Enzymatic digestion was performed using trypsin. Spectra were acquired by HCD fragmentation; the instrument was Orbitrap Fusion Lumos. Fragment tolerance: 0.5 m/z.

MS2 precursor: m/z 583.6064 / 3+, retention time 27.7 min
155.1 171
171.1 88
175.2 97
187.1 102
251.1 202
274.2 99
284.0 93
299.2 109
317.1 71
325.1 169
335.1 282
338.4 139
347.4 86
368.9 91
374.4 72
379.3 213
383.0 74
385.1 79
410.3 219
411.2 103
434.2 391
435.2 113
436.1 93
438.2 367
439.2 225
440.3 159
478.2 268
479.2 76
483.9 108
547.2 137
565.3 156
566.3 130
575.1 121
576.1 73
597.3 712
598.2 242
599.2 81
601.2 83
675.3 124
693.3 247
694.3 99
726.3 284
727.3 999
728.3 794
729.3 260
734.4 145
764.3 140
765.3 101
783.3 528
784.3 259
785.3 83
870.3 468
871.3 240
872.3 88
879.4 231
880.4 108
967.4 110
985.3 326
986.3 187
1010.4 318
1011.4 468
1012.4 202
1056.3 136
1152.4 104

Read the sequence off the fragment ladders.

At charge 3+, a precursor m/z of 583.6064 gives a neutral mass of 1747.797 Da.

Start at 19.018 (water plus a proton) and follow the y series from the C-terminus:
y1 175.2: +156.2 = R
y2 335.1: +159.9 = C(+57.02)
y3 434.2: +99.1 = V
y4 597.3: +163.1 = Y
y5 726.3: +129.0 = E
y6 783.3: +57.0 = G
y7 870.3: +87.0 = S
y8 985.3: +115.0 = D
y9 1056.3: +71.0 = A
Taking the last y ion from MH+ leaves 692.5 = a stretch of undetermined residues

b series | from N-terminus | start H+ (1.007):
b2 251.1: +250.1 = maybe H + L/I, or S + Y; order not shown
b3 379.3: +128.2 = K/Q
b4 478.2: +98.9 = V
b5 565.3: +87.1 = S
b6 693.3: +128.0 = K/Q
b7 764.3: +71.0 = A
b8 879.4: +115.1 = D
b(n) 1152.4: +273.0 = maybe C(+57.02) + L/I, or S + W; order not shown

From these steps alone: (250.1 Da)(K/Q)VS(K/Q)ADSGEYVC(+57.02)R.

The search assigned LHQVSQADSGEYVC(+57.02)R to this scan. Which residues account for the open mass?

LH weighs 250.143, for the gap of 250.1.
Peptide mass: 1747.795 Da (calculated).

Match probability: 0.99
Assignments:
y1+: 175.2
y2+: 335.1
y3+: 434.2
y4+: 597.3
y4++: 299.2
y5+: 726.3
y6+: 783.3
y7+: 870.3
y8+: 985.3
y9+: 1056.3
b2+: 251.1
b3+: 379.3
b4+: 478.2
b5+: 565.3
b6+: 693.3
b6++: 347.4
b7+: 764.3
b7++: 383.0
b8+: 879.4
b9++: 483.9
b11+: 1152.4
y2-H2O+: 317.1
y8-H2O+: 967.4
b5-H2O+: 547.2
b6-H2O+: 675.3
b7-NH3++: 374.4
y3+ isotope: 435.2
b4+ isotope: 479.2
y4+ isotope: 598.2
b6+ isotope: 694.3
y6+ isotope: 784.3
y7+ isotope: 871.3
b8+ isotope: 880.4
y8+ isotope: 986.3